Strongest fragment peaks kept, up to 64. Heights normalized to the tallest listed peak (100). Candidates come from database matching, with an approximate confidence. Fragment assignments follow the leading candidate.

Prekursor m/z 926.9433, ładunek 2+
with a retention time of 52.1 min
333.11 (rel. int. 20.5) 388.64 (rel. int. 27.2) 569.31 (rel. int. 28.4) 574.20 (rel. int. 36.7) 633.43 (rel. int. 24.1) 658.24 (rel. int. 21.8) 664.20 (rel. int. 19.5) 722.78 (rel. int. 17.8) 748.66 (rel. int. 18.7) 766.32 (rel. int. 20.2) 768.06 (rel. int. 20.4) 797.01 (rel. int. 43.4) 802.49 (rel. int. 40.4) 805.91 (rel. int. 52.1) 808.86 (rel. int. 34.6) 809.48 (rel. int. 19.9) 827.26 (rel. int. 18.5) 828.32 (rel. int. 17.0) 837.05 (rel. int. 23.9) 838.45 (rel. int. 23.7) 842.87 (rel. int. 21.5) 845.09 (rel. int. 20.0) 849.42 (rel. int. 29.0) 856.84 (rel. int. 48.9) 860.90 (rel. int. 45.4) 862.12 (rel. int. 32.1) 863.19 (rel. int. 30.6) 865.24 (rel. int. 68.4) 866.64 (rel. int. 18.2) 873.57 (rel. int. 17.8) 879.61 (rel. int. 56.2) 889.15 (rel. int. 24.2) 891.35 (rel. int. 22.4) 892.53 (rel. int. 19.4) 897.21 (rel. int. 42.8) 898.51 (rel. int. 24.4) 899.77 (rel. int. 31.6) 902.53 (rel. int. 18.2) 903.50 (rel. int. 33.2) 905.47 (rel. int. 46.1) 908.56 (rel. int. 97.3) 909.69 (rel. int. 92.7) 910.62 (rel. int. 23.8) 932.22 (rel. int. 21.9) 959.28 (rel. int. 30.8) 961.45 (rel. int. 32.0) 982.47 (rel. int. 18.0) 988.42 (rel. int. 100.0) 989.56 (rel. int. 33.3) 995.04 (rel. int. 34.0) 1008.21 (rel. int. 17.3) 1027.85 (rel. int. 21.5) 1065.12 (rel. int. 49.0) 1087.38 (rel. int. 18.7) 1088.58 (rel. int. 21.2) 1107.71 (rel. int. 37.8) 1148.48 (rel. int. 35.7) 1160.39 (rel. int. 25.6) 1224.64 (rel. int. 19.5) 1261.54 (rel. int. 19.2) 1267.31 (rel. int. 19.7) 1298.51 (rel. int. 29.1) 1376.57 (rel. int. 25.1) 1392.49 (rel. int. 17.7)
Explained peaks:
333.11 → y3
574.20 → y5
802.49 → y7
988.42 → y9
1087.38 → y10
1261.54 → y11
1376.57 → y12
805.91 → y14++
766.32 → b6
865.24 → b7
1392.49 → b12
989.56 → y9 isotope
Match: IEYADC(pam)VGEDLLQASR - almost certain, 99%
Precursor mass error: +2.6 ppm | Share of listed intensity explained: 22% | Cleavages seen: 9 of 15 | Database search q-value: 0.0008 | Protein: Ribosome-releasing factor 2, mitochondrial (Gfm2, Q8R2Q4) | Precursor neutral mass: 1851.872 Da | Order not fixed by the main ion series: I1-E2, Y3-A4, G8-E9, D10-L11, A14-R16

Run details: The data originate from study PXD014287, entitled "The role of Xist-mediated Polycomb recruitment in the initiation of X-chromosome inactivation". Organism: Mus musculus. Experimental condition: strain: male embryonic stem cells, Xist-TetOP; material: differentiating embryonic stem cells; treatment: doxycycline (Xist induction); dose: 1.5 µg/ml; time: day 3 of differentiation; medium: LIF withdrawal differentiation medium (DMEM, 10% FBS); extract: Xist ChIRP pull-down, SDS-PAGE separated. The proteins were cleaved with trypsin. Recorded on LTQ Orbitrap Velos. The fragment scans are low resolution (about ±0.5 m/z).